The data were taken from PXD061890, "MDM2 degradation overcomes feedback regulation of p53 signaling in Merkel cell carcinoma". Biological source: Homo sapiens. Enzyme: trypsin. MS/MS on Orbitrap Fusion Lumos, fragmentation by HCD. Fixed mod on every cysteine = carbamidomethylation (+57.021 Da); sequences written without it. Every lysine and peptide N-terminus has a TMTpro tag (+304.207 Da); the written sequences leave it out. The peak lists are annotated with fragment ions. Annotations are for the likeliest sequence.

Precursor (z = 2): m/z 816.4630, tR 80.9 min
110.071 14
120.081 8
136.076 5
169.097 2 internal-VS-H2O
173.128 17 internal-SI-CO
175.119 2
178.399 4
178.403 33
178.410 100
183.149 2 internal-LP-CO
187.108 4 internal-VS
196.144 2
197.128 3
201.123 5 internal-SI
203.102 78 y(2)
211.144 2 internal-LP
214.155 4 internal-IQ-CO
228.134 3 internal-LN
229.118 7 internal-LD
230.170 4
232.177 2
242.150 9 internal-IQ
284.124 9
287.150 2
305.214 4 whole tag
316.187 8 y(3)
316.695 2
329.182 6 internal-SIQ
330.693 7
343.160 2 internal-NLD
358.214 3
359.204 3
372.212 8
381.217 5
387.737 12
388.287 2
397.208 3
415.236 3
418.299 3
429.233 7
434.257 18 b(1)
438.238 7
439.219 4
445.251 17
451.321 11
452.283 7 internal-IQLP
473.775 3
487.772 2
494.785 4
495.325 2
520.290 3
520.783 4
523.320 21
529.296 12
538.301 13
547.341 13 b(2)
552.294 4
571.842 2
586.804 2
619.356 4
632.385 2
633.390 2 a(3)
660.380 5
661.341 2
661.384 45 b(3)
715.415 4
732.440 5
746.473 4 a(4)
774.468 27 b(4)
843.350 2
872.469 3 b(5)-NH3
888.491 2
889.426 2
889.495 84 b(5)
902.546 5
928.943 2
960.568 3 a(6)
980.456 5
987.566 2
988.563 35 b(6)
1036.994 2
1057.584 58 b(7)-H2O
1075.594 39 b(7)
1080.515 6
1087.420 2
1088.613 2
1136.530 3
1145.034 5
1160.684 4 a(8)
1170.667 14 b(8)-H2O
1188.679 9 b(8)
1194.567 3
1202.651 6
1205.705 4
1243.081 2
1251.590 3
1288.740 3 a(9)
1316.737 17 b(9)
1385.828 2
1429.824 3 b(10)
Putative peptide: ELNLDVSIQLPS (prob. 0.90) / ELNLDVSLQLPS (prob. 0.05)
PTMs: only the fixed ones | Molecular formula: C66[13C]7H123N15[15N]2O24 | Monoisotopic mass: 1630.9102 Da | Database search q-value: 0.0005 | Cleavage: one end was not made by the enzyme | Stretches of unproven order: P11-S12